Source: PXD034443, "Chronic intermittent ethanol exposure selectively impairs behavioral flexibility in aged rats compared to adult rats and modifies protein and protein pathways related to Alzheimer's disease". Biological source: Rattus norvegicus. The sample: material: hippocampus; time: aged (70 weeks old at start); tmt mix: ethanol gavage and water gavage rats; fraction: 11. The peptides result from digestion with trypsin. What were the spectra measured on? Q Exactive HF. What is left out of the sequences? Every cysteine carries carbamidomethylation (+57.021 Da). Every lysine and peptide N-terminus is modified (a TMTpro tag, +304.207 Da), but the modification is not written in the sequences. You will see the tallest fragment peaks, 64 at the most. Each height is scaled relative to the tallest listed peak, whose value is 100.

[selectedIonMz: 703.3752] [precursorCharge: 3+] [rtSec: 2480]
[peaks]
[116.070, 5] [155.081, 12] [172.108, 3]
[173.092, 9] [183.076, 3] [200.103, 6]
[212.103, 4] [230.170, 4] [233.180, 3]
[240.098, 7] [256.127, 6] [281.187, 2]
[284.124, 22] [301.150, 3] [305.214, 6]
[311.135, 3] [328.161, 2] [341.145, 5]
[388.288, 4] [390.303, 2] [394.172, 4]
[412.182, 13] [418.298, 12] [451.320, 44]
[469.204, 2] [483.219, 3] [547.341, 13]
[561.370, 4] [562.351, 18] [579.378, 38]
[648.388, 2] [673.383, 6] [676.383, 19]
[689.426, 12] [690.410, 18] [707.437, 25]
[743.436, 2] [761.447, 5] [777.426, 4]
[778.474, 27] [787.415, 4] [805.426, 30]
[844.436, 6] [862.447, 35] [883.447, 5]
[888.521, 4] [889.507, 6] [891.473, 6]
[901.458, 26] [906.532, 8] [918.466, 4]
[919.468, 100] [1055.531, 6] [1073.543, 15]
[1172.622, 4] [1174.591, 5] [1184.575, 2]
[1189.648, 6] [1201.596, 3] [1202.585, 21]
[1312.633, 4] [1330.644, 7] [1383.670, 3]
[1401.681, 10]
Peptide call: LEEEGGPGEQAQQK - almost certain
Mods: only the fixed ones
Formula: C77[13C]14H148N20[15N]4O32
Theoretical neutral mass: 2107.1043 Da
Precursor mass error: -0.2 ppm
Explained intensity: 89%
Bond coverage: 12 of 13
Protein's organism: Rattus norvegicus
Interpreted peaks: 919.468 = b6 | 451.320 = y1 | 579.378 = y2 | 862.447 = b5 | 805.426 = b4 | 778.474 = y4 | 901.458 = b6-18 | 707.437 = y3 | 284.124 = PGE internal | 1202.585 = b9 | 676.383 = b3 | 562.351 = y2-17 | 690.410 = y3-17 | 1073.543 = b8 | 412.182 = PGEQ internal | 547.341 = b2 | 418.298 = b1 | 155.081 = GP internal | 689.426 = y3-18 | 1401.681 = b11 | 906.532 = y5 | 1330.644 = b10 | 844.436 = b5-18 | 889.507 = y5-17 | 1055.531 = b8-18 | 1189.648 = y8 | 891.473 = a6 | 200.103 = QA internal | 305.214 = intact tag | 761.447 = y4-17 | 1174.591 = a9 | 341.145 = EGGP internal | 787.415 = b4-18 | 212.103 = GGP internal | 777.426 = a4 | 1172.622 = y8-17 | 1312.633 = b10-18 | 561.370 = y2-18 | 483.219 = PGEQA internal | 1383.670 = b11-18 | 172.108 = QA-28 internal | 328.161 = QAQ internal | 390.303 = a1 | 648.388 = a3 | 1184.575 = b9-18